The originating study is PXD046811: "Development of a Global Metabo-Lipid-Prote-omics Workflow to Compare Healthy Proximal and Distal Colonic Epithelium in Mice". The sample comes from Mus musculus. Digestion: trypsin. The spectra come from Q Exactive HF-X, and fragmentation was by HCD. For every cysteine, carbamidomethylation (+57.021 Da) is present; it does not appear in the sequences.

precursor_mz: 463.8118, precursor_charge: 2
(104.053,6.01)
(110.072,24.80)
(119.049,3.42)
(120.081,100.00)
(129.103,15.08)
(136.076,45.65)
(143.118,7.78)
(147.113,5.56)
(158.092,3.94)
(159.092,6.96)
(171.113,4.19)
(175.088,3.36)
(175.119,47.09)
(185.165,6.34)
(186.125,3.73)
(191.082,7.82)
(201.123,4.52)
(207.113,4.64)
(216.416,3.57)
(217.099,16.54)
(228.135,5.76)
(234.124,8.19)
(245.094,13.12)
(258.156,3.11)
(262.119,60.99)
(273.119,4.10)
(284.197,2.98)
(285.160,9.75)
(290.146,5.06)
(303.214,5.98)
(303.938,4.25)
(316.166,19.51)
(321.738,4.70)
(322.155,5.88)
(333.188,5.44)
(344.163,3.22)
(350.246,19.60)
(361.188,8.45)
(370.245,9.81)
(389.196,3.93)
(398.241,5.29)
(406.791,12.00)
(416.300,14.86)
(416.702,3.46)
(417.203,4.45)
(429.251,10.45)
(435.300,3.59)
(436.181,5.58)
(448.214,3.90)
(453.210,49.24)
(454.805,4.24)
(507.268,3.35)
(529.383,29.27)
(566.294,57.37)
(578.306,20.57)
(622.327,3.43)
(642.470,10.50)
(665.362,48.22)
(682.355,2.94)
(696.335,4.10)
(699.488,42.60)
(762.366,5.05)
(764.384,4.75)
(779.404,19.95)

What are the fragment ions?
175.119 is y1, 303.214 is y2, 416.300 is y3, 529.383 is y4, 642.470 is y5, 321.738 is y5²⁺, 699.488 is y6, 350.246 is y6²⁺, 406.791 is y7²⁺, 435.300 is y8²⁺, 228.135 is b3, 285.160 is b4, 398.241 is b5, 158.092 is y1-NH3, 370.245 is a5, 454.805 is precursor-H2O²⁺, 284.197 is int. LGL

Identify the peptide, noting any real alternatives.
GGLGLILKR
How sure: near certain, 99%
Apparently also in the isolation window: FNVLYDR/2 at m/z 463.74, with 262.119 is b2, 290.146 is y2, 361.188 is b3, 453.210 is y3, 566.294 is y4, 665.362 is y5, 779.404 is y6